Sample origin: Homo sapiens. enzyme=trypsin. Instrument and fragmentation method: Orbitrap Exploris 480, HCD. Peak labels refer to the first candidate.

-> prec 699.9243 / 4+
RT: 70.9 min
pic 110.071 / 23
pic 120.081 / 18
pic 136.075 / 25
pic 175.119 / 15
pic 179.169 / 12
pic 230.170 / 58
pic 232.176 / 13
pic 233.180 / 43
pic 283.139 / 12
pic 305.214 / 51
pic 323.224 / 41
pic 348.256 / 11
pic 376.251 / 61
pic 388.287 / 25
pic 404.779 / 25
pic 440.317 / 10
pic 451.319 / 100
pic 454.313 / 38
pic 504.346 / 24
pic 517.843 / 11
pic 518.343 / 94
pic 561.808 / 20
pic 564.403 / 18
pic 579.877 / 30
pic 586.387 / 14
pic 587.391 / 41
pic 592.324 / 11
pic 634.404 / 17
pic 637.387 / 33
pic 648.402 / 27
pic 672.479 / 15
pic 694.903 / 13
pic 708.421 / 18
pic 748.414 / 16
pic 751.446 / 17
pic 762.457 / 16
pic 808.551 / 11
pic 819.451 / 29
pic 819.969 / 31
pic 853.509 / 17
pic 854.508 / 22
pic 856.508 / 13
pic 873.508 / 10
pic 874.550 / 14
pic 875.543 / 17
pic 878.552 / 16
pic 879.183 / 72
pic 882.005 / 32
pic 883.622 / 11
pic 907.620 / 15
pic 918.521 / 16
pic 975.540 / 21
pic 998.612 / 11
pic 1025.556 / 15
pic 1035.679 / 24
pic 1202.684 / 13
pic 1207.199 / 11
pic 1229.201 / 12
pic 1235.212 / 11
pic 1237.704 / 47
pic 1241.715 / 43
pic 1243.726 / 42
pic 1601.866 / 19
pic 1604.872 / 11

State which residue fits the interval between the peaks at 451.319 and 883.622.
A residue mass of 432.302, that of lysine (K) with a TMTpro tag, matches the observed gap of 432.303.

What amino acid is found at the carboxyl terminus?
It is lysine (K).

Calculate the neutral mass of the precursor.
It is 2795.668 Da, since (m/z − 1.00728) × 4 gives that value.

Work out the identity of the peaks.
y1 +K(tmtpro) (451.32) | y2 +K(tmtpro) (883.62) | y4 2+ +FQ (579.88) | y5 2+ +D (637.39) | y6 2+ +D (694.90) | y7 2+ +L (751.45) | b1 +(tmtpro)-A (376.25) | b2 +K(tmtpro) (808.55) | b2 2+ (404.78) | b3 +V (907.62) | b3 2+ (454.31) | b4 +Q (1035.68) | b4 2+ (518.34) | b6 2+ +PY (648.40) | b8 2+ +LD (762.46) | b9 2+ +D (819.97) | a1 (348.26) | immonium F (120.08) | immonium Y (136.08) | intact tag (305.21)

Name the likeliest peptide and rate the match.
{"(tmtpro)-AK(tmtpro)VQPYLDDFQK(tmtpro)K(tmtpro)": "firm"}

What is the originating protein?
Apolipoprotein A-I (APOA1, P02647), residues 119 to 131.

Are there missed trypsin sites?
After K2 and K12; 2 in total.

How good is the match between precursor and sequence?
The mass error is -0.4 ppm, as the calculated m/z is 699.9246.